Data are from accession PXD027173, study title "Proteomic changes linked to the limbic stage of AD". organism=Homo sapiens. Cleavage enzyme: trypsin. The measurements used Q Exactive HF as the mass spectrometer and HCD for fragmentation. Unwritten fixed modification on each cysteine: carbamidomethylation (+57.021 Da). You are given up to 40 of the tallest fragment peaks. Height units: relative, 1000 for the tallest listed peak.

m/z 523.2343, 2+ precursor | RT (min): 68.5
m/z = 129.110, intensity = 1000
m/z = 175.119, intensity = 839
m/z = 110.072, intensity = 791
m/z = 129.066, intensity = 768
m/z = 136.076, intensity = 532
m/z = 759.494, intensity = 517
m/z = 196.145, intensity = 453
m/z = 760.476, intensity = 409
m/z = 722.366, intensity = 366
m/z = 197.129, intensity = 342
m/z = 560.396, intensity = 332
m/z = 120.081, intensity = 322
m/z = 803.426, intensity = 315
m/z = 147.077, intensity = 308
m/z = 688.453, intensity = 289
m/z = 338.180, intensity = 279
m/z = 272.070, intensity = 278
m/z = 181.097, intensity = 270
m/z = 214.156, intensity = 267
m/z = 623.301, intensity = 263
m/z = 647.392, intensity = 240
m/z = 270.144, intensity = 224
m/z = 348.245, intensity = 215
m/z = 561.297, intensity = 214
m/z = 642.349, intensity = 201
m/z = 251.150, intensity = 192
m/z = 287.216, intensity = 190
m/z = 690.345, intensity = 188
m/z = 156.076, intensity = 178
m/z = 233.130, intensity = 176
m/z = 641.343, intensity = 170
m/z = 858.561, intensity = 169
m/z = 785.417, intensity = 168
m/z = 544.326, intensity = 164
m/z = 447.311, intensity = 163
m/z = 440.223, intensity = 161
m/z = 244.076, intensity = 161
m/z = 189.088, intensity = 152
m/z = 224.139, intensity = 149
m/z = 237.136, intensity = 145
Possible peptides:
1. YCVMGPYR: 95%
Error: +1.9 ppm
Share of listed intensity explained: 18%
Bonds covered: 4 of 7
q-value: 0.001
From protein: Synaptic vesicle glycoprotein 2B (SV2B, Q7L1I2)
Measured neutral mass: 1044.454 Da
Termini: one end was not made by the enzyme
Residues whose order the peaks leave open: Y1-C2, M4-P6
Annotation: y1 at 175.119 | immonium Y at 136.076 | y6 at 722.366 | y2 at 338.180 | y5 at 623.301